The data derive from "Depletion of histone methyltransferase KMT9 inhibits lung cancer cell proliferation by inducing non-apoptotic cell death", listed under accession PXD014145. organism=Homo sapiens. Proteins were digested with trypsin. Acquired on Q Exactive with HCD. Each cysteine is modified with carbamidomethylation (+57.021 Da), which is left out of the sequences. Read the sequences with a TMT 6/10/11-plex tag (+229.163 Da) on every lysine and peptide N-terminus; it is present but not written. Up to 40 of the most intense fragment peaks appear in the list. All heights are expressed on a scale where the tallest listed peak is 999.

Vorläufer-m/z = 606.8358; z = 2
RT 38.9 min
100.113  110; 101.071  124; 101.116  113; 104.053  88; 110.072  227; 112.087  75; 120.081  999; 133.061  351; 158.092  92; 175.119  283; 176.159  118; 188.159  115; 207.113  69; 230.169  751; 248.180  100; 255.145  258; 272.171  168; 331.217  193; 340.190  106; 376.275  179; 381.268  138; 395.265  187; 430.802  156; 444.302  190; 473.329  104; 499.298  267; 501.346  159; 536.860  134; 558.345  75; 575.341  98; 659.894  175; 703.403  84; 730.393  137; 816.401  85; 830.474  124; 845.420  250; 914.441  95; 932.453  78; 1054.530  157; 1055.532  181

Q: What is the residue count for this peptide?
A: Length: 8 residues.

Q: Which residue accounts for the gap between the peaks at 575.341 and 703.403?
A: The gap amounts to 128.062; the matching residue is glutamine (Q) at residue mass 128.059.

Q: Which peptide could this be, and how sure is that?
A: TLMQTSFR [0.98]

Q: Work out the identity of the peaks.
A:
ion	m/z
immonium Q	101.071
immonium M	104.053
immonium R-NH3	112.087
immonium F	120.081
y1-NH3	158.092
y1	175.119
cleaved tag	230.169
b1	331.217
b2	444.302
b3	575.341
b4	703.403

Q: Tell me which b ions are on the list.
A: b1, b2, b3 and b4.